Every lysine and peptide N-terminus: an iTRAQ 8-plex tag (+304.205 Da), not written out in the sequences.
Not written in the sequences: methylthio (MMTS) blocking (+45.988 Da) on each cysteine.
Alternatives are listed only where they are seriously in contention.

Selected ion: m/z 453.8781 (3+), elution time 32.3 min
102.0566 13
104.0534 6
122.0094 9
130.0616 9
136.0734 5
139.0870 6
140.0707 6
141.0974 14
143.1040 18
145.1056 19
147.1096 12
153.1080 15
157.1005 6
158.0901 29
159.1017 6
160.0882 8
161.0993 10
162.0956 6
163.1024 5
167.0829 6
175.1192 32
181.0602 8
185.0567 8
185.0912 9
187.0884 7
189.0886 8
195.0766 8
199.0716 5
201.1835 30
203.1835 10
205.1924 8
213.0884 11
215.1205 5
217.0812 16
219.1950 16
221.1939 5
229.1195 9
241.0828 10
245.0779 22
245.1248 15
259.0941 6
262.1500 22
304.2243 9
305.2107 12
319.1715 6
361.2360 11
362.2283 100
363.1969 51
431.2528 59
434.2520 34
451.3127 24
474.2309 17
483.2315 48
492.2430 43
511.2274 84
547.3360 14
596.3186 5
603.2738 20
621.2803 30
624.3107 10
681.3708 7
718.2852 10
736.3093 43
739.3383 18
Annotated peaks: {"362.23": "b1", "511.23": "b2", "363.20": "y3", "483.23": "a2", "492.24": "y4", "736.31": "y6", "175.12": "y1", "621.28": "y5", "158.09": "y1-NH3", "262.15": "y2", "245.08": "internal DE", "603.27": "y5-H2O", "739.34": "b4", "474.23": "y4-H2O", "217.08": "internal DE-CO", "245.12": "y2-NH3", "305.21": "intact tag", "624.31": "b3", "229.12": "internal LD", "596.32": "a3"}
Interpretation: GCLDEETSR - 0.99
Formula: C46[13C]7H90N15[15N]O21S2; Monoisotopic mass: 1358.6113 Da; Error: +0.9 ppm; Intensity explained: 55%; Source protein: Plectin (PLEC, Q15149); Position in protein: 3298-3306; Species: Homo sapiens

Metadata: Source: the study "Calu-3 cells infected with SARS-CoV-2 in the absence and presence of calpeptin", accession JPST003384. Organism(s): Homo sapiens. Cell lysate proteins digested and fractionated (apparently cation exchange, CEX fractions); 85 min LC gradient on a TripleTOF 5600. Sample conditions: strain: Calu-3; material: cells. Digested with trypsin. MS instrument: TripleTOF 5600.